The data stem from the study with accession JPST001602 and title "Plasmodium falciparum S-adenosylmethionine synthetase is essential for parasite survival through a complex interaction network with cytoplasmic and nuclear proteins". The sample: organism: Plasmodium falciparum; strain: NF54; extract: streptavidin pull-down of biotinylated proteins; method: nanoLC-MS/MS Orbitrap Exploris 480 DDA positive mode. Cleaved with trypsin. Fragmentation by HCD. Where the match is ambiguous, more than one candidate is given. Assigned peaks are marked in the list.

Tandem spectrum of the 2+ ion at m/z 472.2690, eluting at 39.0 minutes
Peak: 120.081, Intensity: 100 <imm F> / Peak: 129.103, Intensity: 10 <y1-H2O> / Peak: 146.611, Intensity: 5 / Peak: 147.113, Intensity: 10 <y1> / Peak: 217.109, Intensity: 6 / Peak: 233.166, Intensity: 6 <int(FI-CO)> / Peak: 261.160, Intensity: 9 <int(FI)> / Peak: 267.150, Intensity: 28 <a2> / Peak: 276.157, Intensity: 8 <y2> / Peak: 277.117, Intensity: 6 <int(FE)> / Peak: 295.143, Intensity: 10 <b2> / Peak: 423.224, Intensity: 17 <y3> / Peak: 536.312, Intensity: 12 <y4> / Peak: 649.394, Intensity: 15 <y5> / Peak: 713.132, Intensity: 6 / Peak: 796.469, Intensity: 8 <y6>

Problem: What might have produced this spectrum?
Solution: FFILFEK
Confidence: 0.98

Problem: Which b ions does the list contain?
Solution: b2.